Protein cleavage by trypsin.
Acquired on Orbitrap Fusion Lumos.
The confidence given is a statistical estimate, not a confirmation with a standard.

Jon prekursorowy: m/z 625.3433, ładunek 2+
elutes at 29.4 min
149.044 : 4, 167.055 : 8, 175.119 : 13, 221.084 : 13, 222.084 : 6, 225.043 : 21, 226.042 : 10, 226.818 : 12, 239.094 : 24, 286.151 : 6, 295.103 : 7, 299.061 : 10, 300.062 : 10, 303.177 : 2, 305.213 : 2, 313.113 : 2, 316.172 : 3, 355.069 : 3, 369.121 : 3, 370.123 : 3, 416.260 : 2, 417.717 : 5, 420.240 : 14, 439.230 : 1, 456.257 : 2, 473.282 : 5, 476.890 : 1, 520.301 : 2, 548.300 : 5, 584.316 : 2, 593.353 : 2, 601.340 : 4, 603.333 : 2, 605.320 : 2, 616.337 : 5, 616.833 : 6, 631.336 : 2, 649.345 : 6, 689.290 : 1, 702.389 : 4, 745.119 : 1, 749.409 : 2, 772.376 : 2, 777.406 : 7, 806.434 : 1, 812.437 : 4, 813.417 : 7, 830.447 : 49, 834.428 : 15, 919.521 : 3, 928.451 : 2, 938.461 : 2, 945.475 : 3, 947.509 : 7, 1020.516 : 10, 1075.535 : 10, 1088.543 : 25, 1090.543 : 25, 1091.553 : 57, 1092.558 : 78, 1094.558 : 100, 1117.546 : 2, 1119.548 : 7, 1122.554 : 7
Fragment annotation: y1 +R = 175.12, y2 +Q = 303.18, y3 +L = 416.26, y4 +G = 473.28, y5 +Q = 601.34, y6 +T = 702.39, y7 +Q = 830.45, b1 +[TMTpro]-D = 420.24, b2 +Q = 548.30, b3 +T = 649.35, b4 +Q = 777.41, b5 +G = 834.43, b6 +L = 947.51, y2-NH3 = 286.15, y4-NH3 = 456.26, y5-NH3 = 584.32, y7-H2O = 812.44, y7-NH3 = 813.42, b3-H2O = 631.34, a2 = 520.30, a4 = 749.41, a5 = 806.43, a6 = 919.52, parent-H2O^2 = 616.34, parent-NH3^2 = 616.83, cleaved tag = 305.21
Putative peptide: [TMTpro]-DQTQGLQR
Confidence: 99%
Calculated monoisotopic mass: 1248.6747 Da; Mass error: -2.1 ppm; Explained intensity: 27%; Bonds covered: 7 of 7; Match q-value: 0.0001